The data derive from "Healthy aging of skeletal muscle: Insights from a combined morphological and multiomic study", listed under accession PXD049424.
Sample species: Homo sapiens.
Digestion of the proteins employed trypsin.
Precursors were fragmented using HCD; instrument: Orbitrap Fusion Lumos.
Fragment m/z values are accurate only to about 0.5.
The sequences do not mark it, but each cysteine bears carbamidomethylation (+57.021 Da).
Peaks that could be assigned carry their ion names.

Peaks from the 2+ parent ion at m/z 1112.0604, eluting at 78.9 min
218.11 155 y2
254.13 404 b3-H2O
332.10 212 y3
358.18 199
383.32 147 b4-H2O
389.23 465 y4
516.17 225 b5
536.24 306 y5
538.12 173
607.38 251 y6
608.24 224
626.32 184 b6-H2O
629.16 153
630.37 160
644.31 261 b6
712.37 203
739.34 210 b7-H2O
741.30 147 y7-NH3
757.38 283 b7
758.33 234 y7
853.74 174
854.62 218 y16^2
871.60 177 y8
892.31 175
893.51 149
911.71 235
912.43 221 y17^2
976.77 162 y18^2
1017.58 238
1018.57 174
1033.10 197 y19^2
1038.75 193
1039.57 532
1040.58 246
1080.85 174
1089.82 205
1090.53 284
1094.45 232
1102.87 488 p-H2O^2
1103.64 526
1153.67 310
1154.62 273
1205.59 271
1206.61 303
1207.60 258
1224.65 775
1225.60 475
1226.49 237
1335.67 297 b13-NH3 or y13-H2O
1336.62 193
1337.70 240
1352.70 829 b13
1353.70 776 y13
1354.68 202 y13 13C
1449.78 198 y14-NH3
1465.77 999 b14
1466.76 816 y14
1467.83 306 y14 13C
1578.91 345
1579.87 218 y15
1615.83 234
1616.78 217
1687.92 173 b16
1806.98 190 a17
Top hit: GTLEDQIISANPLLEAFGNAK, carrying a sodium ion in place of a proton (+21.982 Da) at an undetermined site (0.90)
Neutral mass: 2222.106 Da